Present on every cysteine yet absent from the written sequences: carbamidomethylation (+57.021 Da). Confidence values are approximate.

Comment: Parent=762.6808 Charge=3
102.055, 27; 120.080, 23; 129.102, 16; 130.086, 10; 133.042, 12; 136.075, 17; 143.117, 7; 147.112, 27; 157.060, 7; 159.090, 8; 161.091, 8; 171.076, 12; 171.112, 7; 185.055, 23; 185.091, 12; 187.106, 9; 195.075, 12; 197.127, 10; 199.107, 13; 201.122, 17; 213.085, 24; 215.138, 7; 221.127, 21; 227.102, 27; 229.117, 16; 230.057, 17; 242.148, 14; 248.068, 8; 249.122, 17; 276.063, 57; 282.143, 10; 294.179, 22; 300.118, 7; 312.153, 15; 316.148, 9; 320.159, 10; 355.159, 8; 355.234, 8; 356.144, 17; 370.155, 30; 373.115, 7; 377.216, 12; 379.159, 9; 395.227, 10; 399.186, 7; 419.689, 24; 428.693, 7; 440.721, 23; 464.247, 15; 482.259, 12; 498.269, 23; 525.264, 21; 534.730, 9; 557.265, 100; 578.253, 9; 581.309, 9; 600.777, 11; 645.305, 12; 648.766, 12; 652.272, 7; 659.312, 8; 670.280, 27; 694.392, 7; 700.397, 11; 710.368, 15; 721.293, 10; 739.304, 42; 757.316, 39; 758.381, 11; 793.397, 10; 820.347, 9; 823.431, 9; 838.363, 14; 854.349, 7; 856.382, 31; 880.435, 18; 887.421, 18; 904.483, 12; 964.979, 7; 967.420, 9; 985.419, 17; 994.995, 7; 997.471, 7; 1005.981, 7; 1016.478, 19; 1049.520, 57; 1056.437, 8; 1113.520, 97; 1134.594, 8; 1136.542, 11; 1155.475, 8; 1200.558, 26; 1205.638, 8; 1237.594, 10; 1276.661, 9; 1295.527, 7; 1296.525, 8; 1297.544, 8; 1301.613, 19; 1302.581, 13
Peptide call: CDPPSLSVETSPEELM[Oxidation]GFFK (prob. 0.99)
Share of listed intensity explained: 65%
From protein: Pyruvate dehydrogenase E1 component subunit alpha (AXG93_2556s1140, A0A176VEE8)
Position in protein: 57-76
Organism: Marchantia polymorpha
Stretches of unproven order: C1-D2, P4-L6
Identified fragments:
- 102.055: imm. E
- 120.080: imm. F
- 129.102: y1-18
- 130.086: y1-17
- 133.042: a1
- 147.112: y1
- 185.091: int PS
- 187.106: int SV
- 199.107: int PE-28
- 201.122: int SL
- 213.085: int DP
- 221.127: y3(2+)
- 227.102: int PE
- 229.117: int VE
- 248.068: a2
- 276.063: b2
- 282.143: int PPS
- 294.179: y2
- 316.148: int SVE
- 356.144: int PEE
- 373.115: b3
- 395.227: int PPSL
- 482.259: int PPSLS
- 498.269: y4
- 525.264: y9-64(2+)
- 557.265: y9(2+)
- 600.777: y10(2+)
- 645.305: y5
- 652.272: b6-18
- 670.280: b6
- 694.392: y6-64
- 739.304: b7-18
- 757.316: b7
- 758.381: y6
- 823.431: y7-64
- 838.363: b8-18
- 856.382: b8
- 887.421: y7
- 967.420: b9-18
- 985.419: b9
- 997.471: y18-17(2+)
- 1005.981: y18(2+)
- 1016.478: y8
- 1049.520: y9-64
- 1113.520: y9
- 1155.475: b11-18
- 1200.558: y10
- 1237.594: y11-64
- 1301.613: y11

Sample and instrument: Sample source (organism): Marchantia polymorpha. Sample conditions: run type: fraction series; material: thallus with rhizoids; pooled conditions: Tak-1, Tak-2, Mpfer-1, Mpmri-1; extract: strong cation exchange fractionation; fraction: SCX fraction 5. The protein sample was treated with trypsin for digestion. The peptide ions were fragmented by HCD; the mass spectrometer was Q Exactive Plus.